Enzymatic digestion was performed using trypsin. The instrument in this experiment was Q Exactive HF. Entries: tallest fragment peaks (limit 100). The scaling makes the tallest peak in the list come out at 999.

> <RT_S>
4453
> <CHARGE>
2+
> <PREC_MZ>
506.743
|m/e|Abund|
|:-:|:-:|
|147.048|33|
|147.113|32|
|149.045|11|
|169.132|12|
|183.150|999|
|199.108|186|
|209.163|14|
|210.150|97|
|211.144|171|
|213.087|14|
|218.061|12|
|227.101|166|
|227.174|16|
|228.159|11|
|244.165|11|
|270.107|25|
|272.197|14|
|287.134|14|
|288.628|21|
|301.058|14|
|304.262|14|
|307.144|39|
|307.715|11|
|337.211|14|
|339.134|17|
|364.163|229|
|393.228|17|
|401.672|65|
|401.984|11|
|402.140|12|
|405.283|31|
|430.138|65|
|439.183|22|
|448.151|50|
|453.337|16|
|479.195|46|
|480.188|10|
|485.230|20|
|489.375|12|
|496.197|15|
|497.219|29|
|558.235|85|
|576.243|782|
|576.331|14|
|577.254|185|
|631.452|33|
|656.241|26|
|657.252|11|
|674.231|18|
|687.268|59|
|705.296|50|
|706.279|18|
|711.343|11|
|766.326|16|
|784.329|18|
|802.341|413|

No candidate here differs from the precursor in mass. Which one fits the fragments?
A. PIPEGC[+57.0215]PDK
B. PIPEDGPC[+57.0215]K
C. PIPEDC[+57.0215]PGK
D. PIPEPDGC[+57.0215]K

D fits best.

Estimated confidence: 99%
Ion assignments: 147.113 = y1 | 307.144 = y2 | 364.163 = y3 | 479.195 = y4 | 576.243 = y5 | 288.628 = y5++ | 705.296 = y6 | 802.341 = y7 | 401.672 = y7++ | 211.144 = b2 | 558.235 = y5-H2O | 687.268 = y6-H2O | 784.329 = y7-H2O | 183.150 = a2 | 199.108 = int(PE-CO) | 213.087 = int(PD) | 218.061 = int(GC[+57.0215]) | 227.101 = int(PE) | 270.107 = int(PDG) | 430.138 = int(PDGC[+57.0215]) | 439.183 = int(PEPD)